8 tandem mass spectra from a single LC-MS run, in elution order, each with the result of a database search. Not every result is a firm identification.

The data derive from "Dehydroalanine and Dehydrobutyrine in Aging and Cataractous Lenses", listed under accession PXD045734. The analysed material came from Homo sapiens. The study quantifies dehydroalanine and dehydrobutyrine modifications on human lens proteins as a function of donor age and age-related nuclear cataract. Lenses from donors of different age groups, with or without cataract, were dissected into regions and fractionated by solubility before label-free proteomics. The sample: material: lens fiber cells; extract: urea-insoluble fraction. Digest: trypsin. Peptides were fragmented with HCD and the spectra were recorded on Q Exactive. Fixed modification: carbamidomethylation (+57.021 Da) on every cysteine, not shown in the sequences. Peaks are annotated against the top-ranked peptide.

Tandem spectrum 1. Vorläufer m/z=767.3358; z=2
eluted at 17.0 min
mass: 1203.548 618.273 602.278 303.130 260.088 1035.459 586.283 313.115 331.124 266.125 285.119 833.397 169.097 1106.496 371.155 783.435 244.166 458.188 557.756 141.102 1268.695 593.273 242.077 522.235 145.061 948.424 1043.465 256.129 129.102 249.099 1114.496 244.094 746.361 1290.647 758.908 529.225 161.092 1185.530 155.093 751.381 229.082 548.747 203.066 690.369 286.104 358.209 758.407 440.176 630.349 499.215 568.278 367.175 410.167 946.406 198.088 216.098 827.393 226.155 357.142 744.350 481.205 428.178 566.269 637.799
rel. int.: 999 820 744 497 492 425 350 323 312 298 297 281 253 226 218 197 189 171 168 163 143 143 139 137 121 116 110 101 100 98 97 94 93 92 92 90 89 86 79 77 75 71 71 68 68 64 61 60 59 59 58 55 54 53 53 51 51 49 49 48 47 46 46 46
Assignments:
mz,ion
161.09,y2
618.27,y7
746.36,y8
833.40,y9
948.42,y10
1035.46,y11
1106.50,y12
1203.55,y13
602.28,y13^2
637.80,y14^2
203.07,b2
260.09,b3
331.12,b4
428.18,b5
499.22,b6
1185.53,y13-18
593.27,y13-18^2
242.08,b3-18
313.12,b4-18
410.17,b5-18
481.21,b6-18
303.13,a4
141.10,int(AP-28)
145.06,int(GS)
169.10,int(AP)
226.16,int(KP)
244.09,int(DGA)
256.13,int(PAS)
371.16,int(PASD)
458.19,int(PASDS)
529.23,int(PGSSEA)
586.28,int(PASDSK)
Match: SDGAPASDSKPGSSEAA [confident]
Calculated mass: 1532.6591 Da; Share of listed intensity explained: 71%; Backbone bonds with an ion: 10 of 16; From protein: Brain acid soluble protein 1 (BASP1, P80723); Location: 164-180; Cleavage: one end was not made by the enzyme

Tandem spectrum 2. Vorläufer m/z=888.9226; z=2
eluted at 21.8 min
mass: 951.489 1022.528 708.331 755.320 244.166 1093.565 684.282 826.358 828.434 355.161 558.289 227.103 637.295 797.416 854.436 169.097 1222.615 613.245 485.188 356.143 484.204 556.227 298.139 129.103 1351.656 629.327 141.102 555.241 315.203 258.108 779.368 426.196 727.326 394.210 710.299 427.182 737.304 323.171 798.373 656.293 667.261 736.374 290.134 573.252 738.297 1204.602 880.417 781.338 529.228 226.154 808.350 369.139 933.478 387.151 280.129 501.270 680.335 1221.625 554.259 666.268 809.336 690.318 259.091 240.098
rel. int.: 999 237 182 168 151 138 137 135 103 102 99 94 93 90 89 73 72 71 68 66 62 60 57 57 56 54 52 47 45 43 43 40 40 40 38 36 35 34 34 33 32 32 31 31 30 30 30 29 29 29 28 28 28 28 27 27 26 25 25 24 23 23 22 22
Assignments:
mz,ion
244.17,y2
315.20,y3
501.27,y5
558.29,y6
629.33,y7
797.42,y9
854.44,y10
951.49,y11
1022.53,y12
1093.57,y13
1222.62,y14
1351.66,y15
169.10,b2
298.14,b3
426.20,b4
555.24,b5
684.28,b6
755.32,b7
826.36,b8
129.10,y1-18
226.15,y2-18
933.48,y11-18
1204.60,y14-18
280.13,b3-18
666.27,b6-18
667.26,b6-17
737.30,b7-18
738.30,b7-17
808.35,b8-18
809.34,b8-17
141.10,a2
656.29,a6
727.33,a7
880.42,prec-17^2
227.10,int(PE)
240.10,int(EQ-18)
258.11,int(EQ)
259.09,int(EQ(deam))
323.17,int(APGP)
355.16,int(PEQ)
369.14,int(EQE-18)
387.15,int(EQE)
394.21,int(PGPAA)
484.20,int(PEQE)
613.25,int(PEQEQ(deam))
Match: APEQEQ(deam)AAPGPAAGGEAPK [fairly confident]
Calculated mass: 1775.8326 Da; Share of listed intensity explained: 79%; Backbone bonds with an ion: 14 of 18; From protein: Brain acid soluble protein 1 (BASP1, P80723); Location: 103-121

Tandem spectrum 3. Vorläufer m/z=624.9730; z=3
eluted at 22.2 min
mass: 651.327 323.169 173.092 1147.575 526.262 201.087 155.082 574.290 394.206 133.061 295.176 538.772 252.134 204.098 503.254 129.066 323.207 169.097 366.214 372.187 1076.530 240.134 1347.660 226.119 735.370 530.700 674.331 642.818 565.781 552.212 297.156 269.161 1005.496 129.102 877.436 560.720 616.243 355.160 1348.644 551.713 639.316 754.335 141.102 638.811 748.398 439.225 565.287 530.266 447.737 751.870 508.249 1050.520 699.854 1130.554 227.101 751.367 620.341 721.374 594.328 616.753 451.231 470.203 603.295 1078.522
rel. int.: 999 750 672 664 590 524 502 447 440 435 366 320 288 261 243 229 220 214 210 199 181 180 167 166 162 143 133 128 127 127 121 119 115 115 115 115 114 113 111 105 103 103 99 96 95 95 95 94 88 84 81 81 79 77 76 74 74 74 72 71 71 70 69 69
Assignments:
mz,ion
133.06,y2
204.10,y3
372.19,y5
526.26,y7
201.09,b2
594.33,b6
603.30,b11^2
638.81,b12^2
1347.66,b13
674.33,b13^2
751.37,b15^2
173.09,a2
226.12,int(APG)
240.13,int(AAP)
252.13,int(PGP)
297.16,int(AAPG)
323.17,int(APGP)
323.21,int(PPK)
355.16,int(PEQ)
394.21,int(PGPAA)
451.23,int(PGPAAG)
620.34,int(PPKAPE)
639.32,b12^2+i
751.87,b15^2+i
Match: AEPPKAPEQEQAAPGPAAGG [fairly confident]
Calculated mass: 1871.9014 Da; Share of listed intensity explained: 45%; Backbone bonds with an ion: 8 of 19; From protein: Brain acid soluble protein 1 (BASP1, P80723); Location: 98-117; Cleavage: one end was not made by the enzyme

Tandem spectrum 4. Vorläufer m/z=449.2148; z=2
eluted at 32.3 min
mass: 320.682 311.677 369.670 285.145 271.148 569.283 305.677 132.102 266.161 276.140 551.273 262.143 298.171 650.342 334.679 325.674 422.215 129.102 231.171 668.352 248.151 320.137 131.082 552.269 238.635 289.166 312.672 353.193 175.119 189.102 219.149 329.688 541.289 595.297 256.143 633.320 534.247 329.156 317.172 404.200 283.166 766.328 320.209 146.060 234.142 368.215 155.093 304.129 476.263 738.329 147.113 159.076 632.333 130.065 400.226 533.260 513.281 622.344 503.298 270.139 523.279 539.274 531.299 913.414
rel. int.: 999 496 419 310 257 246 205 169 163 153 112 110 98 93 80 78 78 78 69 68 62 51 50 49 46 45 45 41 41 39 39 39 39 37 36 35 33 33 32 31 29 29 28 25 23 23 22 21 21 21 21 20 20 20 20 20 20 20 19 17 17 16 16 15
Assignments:
mz,ion
132.10,y1
231.17,y2
266.16,b2
353.19,b3
766.33,b6
248.15,b2-18
422.22,b4-98
569.28,b5-98
285.15,b5-98^2
668.35,b6-98
334.68,b6-98^2
738.33,a6
400.23,prec-98^2
Match: HKSS(ph)FVI [fairly confident]
Calculated mass: 896.4157 Da; Share of listed intensity explained: 24%; Backbone bonds with an ion: 4 of 6; From protein: Junctional adhesion molecule C (JAM3, Q9BX67); Location: 304-310

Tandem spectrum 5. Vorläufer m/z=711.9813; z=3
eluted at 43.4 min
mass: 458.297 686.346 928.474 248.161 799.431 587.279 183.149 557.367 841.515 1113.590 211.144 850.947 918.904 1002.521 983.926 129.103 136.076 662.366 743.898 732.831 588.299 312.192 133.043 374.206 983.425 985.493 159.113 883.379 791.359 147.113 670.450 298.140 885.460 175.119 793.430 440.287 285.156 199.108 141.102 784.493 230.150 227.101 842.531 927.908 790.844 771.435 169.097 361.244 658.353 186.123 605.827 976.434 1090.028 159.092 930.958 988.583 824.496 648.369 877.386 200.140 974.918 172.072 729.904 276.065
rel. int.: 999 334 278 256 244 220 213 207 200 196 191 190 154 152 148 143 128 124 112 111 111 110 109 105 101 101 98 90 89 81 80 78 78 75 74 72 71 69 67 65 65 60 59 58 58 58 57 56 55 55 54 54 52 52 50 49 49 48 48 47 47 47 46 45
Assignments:
mz,ion
175.12,y1
732.83,y12^2
883.38,y14^2
918.90,y15^2
983.43,y16^2
169.10,b2
298.14,b3
974.92,y16-17^2
141.10,a2
136.08,immonium Y
159.09,immonium W
983.93,y16^2+i
Match: APEAWDYGQGFVNEEMIR, carrying a sodium ion in place of a proton (+21.982 Da) at an undetermined site [doubtful]

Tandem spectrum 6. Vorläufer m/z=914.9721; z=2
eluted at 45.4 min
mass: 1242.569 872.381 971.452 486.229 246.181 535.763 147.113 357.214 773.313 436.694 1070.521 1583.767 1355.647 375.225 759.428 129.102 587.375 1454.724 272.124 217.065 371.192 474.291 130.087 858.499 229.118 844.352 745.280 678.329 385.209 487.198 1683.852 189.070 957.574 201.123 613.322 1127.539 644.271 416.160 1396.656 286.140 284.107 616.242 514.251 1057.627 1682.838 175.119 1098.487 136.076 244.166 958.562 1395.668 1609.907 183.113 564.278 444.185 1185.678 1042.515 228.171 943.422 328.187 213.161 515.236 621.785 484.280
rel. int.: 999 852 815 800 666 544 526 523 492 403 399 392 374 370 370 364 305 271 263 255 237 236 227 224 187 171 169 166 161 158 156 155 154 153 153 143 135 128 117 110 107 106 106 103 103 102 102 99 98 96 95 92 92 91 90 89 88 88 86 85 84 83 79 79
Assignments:
mz,ion
147.11,y1
246.18,y2
375.23,y3
474.29,y4
587.38,y5
759.43,y7
858.50,y8
957.57,y9
1185.68,y11
217.07,b2
444.19,b4
515.24,b5
644.27,b6
773.31,b7
872.38,b8
971.45,b9
1070.52,b10
1127.54,b11
1242.57,b12
1355.65,b13
1454.72,b14
1583.77,b15
1682.84,b16
129.10,y1-18
130.09,y1-17
228.17,y2-18
357.21,y3-18
189.07,a2
183.11,int(S(-h2o)I)
201.12,int(EV-28)
213.16,int(LV)
229.12,int(EV)
272.12,int(VGD)
286.14,int(GDL)
328.19,int(EVV)
371.19,int(VVGD)
385.21,int(VGDL)
1683.85,b16+i
Match: M(ox)S(-h2o)INAEEVVVGDLVEVK [tentative]; alternatively M(ox)SINAE(-h2o)EVVVGDLVEVK [doubtful]
From protein: Sodium/potassium-transporting ATPase subunit alpha-1 (ATP1A1, P05023); Location: 178-194

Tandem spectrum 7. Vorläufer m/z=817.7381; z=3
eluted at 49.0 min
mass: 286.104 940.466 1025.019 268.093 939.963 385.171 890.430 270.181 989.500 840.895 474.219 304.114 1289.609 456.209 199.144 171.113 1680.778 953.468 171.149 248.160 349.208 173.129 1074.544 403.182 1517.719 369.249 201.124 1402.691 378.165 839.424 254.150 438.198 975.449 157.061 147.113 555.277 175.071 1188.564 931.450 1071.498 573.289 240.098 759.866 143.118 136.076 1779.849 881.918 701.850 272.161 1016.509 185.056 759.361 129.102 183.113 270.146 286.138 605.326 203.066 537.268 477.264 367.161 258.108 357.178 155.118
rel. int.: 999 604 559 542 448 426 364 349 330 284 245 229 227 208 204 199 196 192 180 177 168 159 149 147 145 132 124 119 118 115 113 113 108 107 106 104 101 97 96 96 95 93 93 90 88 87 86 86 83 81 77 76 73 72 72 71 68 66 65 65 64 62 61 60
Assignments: none made
Match: none found

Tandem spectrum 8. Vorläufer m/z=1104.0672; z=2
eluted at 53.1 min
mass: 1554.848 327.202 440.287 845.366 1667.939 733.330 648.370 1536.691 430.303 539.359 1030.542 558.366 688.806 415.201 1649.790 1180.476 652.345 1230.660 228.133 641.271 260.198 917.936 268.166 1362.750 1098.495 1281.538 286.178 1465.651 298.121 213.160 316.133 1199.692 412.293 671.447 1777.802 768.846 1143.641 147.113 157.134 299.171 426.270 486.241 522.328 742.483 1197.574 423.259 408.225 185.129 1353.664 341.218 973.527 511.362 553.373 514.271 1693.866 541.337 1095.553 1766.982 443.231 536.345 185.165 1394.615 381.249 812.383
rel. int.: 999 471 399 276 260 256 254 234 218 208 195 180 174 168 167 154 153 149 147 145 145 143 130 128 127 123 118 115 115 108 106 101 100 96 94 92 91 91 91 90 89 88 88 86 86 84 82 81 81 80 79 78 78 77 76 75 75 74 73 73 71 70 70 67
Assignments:
mz,ion
147.11,y1
260.20,y2
430.30,y4
558.37,y5
671.45,y6
742.48,y7
1199.69,y12
1362.75,y13
1693.87,y16
1030.54,y20^2
443.23,b4
514.27,b5
845.37,b8
1180.48,b11
1281.54,b12
1394.62,b13
1465.65,b14
1536.69,b15
1649.79,b16
1777.80,b17
412.29,y4-18
541.34,y5-17
1095.55,prec-17^2
268.17,int(TLA-18)
286.18,int(TLA)
299.17,int(IQG)
Match: M(ox)T(-h2o)LVASEDYGDTLAAIQGLLK [fairly confident]
Calculated mass: 2206.1191 Da; Share of listed intensity explained: 35%; Backbone bonds with an ion: 14 of 20; From protein: Spectrin alpha chain, non-erythrocytic 1 (SPTAN1, Q13813); Location: 1890-1910